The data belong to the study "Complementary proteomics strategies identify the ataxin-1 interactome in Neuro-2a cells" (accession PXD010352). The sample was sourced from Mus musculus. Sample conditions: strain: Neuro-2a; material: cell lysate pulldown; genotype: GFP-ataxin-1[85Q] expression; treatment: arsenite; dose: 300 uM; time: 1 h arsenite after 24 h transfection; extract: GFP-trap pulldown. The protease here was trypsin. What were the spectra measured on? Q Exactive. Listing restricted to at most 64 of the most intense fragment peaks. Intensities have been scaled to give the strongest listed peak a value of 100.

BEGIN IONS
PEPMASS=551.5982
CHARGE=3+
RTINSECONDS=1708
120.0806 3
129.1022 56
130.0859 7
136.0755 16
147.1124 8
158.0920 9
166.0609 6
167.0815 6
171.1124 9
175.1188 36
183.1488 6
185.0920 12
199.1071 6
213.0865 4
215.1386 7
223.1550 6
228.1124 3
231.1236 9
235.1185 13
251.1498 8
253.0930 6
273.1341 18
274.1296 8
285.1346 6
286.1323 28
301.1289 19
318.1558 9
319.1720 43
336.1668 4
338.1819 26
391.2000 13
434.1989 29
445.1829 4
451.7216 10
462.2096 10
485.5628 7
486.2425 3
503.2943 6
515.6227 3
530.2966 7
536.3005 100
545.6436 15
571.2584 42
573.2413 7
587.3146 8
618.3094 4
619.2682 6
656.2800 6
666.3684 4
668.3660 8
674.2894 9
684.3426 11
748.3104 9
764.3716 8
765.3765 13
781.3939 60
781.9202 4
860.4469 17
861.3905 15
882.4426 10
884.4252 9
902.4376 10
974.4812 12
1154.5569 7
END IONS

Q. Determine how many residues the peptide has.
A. Residue count: 15.

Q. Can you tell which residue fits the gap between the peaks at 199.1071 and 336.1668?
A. Delta = 137.0597; match: histidine (H) (residue mass 137.0589).

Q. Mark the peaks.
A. [(136.08, "Y immonium"), (158.09, "y(1)-NH3"), (171.11, "a(2)"), (175.12, "y(1)"), (199.11, "b(2)"), (286.13, "y(5)²⁺"), (318.16, "b(3)-H2O"), (319.17, "y(3)"), (336.17, "b(3)"), (391.20, "y(7)²⁺"), (434.20, "y(4)"), (445.18, "int HYGS"), (485.56, "y(13)³⁺"), (571.26, "y(5)"), (684.34, "y(6)"), (764.37, "y(7)-NH3"), (781.39, "y(7)"), (882.44, "y(8)"), (1154.56, "y(11)")]

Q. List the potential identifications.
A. TPHYGSQTPLHDGSR
Confidence in the match: 99%